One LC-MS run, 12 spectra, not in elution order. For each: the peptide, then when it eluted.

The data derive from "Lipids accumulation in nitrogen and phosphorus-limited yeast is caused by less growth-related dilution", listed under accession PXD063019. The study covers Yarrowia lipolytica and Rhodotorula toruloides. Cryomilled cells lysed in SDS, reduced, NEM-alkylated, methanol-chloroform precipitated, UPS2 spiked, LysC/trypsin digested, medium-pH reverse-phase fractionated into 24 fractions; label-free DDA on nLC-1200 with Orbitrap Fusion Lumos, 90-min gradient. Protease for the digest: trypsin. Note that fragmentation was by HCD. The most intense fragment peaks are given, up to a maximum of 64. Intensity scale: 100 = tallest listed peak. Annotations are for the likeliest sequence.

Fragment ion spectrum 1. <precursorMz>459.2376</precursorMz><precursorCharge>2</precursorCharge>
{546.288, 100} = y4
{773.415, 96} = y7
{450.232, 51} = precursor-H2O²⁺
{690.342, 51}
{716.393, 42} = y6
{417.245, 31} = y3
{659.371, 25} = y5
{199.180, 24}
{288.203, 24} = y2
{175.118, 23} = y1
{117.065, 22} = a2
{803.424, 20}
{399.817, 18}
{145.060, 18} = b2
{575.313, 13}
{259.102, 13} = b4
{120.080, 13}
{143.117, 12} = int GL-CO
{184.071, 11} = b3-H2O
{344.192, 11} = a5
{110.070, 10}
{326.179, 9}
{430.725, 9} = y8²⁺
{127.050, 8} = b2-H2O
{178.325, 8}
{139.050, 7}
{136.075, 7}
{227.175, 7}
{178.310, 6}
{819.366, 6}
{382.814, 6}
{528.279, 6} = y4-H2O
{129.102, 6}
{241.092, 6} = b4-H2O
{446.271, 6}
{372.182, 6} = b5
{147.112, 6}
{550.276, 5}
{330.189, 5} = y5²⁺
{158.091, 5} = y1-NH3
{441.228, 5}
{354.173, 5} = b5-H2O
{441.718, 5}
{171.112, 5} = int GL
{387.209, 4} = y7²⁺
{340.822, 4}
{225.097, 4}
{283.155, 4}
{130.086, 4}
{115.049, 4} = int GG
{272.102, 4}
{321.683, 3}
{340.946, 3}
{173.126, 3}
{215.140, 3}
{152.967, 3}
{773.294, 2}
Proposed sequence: GSGGLEELR
Estimated confidence: 0.99
Elution time: 33.6 minutes

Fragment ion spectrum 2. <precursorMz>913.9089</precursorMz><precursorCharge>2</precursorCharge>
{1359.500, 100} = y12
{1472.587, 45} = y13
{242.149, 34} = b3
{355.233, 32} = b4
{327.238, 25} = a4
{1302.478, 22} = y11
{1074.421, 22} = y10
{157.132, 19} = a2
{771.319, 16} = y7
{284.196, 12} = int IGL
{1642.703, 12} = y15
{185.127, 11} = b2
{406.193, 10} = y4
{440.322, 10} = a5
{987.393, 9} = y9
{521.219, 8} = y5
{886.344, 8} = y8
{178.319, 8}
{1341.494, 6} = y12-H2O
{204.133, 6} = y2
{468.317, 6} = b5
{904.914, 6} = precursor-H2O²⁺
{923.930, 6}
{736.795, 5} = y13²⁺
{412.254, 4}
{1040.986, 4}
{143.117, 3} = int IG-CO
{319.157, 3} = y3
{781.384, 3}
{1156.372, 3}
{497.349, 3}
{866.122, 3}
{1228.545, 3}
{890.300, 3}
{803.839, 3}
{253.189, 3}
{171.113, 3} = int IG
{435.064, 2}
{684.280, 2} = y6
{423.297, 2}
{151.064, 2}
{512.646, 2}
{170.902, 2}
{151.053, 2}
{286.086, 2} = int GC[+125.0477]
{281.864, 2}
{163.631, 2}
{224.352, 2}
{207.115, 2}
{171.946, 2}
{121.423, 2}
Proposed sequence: AIGLLGC[+125.0477]STDSYDSDGK
Estimated confidence: 0.99
Elution time: 71.7 minutes

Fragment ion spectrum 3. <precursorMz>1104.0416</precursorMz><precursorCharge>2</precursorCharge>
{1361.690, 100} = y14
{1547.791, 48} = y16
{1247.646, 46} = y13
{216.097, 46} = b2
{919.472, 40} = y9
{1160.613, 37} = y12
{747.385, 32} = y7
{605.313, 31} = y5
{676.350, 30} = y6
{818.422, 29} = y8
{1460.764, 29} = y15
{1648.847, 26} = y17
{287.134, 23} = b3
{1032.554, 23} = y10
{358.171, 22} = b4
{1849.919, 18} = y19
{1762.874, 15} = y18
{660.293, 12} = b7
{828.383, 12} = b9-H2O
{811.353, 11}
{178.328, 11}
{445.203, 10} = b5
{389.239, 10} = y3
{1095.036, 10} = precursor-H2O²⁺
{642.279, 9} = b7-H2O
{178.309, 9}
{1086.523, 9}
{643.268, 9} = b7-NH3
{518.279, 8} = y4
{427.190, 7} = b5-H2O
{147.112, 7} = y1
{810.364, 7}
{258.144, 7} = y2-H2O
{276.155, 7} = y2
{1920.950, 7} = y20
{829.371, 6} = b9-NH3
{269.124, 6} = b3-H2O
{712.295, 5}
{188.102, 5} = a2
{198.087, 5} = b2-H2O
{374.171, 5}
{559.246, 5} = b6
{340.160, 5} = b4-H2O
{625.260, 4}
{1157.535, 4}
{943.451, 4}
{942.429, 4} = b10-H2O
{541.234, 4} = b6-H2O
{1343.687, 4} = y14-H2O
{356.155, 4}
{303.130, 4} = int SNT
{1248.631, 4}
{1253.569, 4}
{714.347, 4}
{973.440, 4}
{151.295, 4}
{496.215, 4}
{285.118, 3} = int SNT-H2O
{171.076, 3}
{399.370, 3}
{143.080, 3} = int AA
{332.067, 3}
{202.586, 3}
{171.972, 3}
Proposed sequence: NTAASNTSVNSGALTAAASELEK
Estimated confidence: 0.99
Elution time: 61.8 minutes

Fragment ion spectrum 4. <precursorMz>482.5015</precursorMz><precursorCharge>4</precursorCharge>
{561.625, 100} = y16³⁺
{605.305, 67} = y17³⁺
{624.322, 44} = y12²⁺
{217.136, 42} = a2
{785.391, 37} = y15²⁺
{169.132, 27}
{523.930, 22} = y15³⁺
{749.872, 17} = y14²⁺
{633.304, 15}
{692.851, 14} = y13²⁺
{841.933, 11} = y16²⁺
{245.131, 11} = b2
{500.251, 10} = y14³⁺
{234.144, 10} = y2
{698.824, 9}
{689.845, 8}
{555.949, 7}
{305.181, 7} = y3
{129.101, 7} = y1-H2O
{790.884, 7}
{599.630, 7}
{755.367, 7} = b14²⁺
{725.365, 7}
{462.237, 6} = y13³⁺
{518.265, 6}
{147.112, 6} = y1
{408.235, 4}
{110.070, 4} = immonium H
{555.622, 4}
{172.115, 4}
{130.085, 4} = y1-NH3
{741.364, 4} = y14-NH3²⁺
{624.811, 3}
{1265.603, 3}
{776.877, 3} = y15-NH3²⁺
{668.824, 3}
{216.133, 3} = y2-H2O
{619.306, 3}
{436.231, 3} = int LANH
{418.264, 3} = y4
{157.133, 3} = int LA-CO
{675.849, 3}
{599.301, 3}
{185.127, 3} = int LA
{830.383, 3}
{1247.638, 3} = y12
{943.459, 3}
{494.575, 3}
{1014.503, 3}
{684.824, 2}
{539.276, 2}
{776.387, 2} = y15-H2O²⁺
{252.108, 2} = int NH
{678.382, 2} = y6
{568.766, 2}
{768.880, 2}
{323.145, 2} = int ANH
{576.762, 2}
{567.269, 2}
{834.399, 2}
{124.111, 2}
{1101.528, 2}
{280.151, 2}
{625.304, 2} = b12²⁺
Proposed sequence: IMLANHPDRGGSPYIASK
Estimated confidence: 0.99
Elution time: 36.4 minutes

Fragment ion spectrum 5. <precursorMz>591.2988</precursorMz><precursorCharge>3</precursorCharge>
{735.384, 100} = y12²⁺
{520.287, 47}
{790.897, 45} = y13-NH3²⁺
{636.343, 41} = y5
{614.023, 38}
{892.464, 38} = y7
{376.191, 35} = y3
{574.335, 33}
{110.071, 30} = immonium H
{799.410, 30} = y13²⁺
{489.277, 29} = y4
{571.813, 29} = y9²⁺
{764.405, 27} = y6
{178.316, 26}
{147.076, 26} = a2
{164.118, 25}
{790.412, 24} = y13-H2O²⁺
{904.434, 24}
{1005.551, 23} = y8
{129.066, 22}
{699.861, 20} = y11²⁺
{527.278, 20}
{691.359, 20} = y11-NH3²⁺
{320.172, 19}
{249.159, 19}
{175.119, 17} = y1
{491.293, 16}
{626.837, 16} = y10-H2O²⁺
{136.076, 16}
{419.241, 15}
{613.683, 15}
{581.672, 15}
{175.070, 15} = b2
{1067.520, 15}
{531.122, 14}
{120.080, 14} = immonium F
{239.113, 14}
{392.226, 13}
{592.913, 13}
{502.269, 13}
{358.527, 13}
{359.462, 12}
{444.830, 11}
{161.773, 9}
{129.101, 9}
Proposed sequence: SSQAQQHLQQFISNR
Estimated confidence: 0.99
Elution time: 43.4 minutes

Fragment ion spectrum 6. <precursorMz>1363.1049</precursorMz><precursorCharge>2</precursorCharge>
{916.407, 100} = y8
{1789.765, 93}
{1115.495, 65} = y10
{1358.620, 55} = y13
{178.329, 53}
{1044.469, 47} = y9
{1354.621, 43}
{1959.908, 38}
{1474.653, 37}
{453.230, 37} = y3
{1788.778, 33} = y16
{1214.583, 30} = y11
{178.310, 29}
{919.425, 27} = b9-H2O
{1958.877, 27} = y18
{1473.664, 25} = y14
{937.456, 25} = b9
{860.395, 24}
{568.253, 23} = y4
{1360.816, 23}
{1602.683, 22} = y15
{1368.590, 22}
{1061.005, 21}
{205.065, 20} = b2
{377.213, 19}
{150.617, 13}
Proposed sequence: GM[+15.9949]IGTYQGIWEDGSVAQGGYADFMR
Estimated confidence: 0.99
Elution time: 81.0 minutes

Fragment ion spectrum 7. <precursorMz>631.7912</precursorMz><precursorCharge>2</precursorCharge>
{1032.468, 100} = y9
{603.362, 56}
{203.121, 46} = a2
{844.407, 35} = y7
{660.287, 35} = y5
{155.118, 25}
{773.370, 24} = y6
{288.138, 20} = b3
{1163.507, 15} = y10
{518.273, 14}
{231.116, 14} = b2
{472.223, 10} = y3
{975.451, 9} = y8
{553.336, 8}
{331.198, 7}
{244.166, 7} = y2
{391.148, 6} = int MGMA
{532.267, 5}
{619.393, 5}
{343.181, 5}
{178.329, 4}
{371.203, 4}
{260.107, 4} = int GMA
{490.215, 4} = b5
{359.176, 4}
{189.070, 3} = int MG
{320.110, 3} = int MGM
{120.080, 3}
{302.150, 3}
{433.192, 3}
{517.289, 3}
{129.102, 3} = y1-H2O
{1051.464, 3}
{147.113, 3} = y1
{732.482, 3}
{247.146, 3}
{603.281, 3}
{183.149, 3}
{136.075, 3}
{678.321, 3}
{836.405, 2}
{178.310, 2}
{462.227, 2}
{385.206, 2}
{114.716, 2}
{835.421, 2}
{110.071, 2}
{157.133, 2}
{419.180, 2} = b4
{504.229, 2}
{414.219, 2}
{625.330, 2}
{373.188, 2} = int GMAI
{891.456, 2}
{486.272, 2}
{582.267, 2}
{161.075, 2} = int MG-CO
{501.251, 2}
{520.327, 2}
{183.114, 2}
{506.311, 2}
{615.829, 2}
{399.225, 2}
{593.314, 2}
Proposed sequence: VMGMAIGMC[+125.0477]PK
Estimated confidence: 0.99
Elution time: 68.0 minutes

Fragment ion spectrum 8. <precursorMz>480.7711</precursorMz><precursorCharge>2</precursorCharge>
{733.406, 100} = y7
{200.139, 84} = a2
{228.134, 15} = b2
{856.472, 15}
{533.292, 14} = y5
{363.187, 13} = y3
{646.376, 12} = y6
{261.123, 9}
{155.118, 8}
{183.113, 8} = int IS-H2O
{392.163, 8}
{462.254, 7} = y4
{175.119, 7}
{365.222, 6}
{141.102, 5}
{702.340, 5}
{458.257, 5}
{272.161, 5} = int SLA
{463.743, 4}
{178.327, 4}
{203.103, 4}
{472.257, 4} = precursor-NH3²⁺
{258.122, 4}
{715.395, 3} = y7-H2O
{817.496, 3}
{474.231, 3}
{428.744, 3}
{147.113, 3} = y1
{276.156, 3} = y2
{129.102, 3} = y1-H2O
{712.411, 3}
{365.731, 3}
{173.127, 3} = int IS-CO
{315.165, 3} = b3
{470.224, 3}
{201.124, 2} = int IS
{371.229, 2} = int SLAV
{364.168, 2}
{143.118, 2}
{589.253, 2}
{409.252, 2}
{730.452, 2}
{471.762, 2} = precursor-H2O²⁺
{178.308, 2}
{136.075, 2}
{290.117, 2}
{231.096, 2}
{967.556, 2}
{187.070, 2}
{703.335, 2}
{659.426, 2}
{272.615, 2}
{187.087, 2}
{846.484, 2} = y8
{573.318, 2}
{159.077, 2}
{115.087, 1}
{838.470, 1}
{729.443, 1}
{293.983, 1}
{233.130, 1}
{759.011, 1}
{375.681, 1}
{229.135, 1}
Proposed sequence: NISLAVSEK
Estimated confidence: 0.99
Elution time: 40.9 minutes

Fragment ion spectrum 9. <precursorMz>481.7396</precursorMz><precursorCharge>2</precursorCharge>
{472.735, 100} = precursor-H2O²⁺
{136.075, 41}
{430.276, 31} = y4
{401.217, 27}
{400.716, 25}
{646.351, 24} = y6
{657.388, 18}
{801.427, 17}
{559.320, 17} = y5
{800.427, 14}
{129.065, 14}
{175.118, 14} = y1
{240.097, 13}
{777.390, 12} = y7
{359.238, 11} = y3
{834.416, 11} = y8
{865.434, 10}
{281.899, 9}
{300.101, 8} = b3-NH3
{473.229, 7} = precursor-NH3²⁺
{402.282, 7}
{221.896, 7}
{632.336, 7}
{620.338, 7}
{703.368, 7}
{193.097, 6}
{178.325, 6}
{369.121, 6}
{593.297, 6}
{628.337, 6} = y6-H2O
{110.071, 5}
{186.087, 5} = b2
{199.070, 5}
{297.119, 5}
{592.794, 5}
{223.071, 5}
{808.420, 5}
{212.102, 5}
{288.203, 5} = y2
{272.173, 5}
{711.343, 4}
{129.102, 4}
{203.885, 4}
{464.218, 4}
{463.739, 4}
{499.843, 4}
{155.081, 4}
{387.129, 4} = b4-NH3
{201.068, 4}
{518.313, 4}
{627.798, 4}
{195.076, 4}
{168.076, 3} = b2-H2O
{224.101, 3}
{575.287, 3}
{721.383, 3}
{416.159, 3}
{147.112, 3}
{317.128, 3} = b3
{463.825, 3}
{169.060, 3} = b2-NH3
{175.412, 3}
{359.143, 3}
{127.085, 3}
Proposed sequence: QGMSEAAIR
Estimated confidence: 0.99
Looks chimeric with: EQGYYPADDVRK, charge 3, m/z 480.90; its peaks: y1 = 147.11, y3 = 402.28, y5 = 632.34, y6 = 703.37, y7 = 800.43
Elution time: 26.8 minutes

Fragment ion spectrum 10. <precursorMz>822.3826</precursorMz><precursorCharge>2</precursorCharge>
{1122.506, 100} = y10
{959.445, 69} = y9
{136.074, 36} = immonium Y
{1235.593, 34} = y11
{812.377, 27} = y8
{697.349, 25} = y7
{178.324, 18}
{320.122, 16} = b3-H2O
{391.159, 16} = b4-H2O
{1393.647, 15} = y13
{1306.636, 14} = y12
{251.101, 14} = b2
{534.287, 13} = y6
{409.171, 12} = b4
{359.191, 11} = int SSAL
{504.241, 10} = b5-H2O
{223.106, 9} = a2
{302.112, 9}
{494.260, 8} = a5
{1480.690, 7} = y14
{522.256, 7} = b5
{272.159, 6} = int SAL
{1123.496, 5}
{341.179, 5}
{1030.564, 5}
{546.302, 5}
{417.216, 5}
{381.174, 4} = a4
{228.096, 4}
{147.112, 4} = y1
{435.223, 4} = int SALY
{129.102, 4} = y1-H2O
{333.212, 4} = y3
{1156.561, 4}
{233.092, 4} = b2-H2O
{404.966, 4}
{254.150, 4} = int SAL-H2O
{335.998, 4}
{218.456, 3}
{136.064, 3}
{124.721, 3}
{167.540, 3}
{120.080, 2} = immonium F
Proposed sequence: YSSALYFDYGGSSVK
Estimated confidence: 0.99
Elution time: 60.0 minutes

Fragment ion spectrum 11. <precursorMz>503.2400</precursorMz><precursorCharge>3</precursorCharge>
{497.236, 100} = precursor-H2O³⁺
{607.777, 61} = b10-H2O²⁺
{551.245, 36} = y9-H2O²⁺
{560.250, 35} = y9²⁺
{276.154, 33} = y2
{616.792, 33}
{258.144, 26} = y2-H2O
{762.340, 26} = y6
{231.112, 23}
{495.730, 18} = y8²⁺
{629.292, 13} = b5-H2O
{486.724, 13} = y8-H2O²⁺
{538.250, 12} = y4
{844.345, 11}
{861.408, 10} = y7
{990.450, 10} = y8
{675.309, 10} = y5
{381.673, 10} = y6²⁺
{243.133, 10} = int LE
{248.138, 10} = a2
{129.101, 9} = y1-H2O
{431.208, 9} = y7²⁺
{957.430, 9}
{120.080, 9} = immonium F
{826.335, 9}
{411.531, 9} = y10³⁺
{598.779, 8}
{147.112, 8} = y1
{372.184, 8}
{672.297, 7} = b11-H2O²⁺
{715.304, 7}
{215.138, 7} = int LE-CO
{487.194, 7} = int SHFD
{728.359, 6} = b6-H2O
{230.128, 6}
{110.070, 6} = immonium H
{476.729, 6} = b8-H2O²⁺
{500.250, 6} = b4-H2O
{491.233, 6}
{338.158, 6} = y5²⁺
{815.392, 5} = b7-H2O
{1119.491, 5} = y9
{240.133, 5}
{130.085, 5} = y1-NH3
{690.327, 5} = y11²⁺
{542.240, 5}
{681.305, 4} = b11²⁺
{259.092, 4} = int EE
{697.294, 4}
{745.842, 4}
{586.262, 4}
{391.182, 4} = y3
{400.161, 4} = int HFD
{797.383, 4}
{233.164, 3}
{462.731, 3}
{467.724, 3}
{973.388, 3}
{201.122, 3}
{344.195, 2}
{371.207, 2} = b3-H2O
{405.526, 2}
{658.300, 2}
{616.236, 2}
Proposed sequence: QFLEEVSHFDEK
Estimated confidence: 0.99
Elution time: 56.4 minutes

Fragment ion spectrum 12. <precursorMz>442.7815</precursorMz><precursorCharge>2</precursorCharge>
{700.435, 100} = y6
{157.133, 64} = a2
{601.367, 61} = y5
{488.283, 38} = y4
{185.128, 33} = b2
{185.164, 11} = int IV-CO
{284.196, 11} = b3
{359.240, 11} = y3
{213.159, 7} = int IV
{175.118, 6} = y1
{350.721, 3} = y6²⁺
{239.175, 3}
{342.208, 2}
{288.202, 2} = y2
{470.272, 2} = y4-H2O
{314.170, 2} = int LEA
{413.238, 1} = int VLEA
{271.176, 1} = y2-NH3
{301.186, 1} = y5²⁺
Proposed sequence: AIVLEALR
Estimated confidence: 0.99
Elution time: 58.3 minutes